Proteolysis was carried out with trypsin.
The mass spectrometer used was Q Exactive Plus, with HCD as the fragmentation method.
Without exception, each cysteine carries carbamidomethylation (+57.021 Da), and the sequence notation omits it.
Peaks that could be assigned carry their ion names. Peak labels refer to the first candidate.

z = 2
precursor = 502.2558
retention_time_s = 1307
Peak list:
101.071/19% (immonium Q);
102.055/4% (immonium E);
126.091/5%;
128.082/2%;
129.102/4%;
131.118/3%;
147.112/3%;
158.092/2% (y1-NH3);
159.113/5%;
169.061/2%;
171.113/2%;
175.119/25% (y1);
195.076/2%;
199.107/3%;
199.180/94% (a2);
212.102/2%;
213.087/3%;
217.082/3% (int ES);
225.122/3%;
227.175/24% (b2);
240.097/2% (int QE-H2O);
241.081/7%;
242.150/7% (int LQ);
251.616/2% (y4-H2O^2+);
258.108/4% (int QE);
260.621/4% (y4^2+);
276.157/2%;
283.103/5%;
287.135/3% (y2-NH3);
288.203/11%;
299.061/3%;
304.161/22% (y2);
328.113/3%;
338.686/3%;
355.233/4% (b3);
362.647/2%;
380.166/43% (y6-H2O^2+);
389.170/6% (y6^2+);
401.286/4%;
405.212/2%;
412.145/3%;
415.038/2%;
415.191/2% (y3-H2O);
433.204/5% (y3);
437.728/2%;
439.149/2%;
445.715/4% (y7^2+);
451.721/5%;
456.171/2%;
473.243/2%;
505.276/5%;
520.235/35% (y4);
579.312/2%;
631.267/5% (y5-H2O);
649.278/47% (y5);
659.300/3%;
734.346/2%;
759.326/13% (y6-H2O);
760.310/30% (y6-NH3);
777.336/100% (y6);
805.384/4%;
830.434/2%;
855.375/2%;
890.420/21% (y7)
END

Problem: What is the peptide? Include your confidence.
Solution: LLQESEER
Match confidence: almost certain

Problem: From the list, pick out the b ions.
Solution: b2 and b3.

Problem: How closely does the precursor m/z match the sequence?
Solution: Expected m/z 502.2564; deviation -1.1 ppm.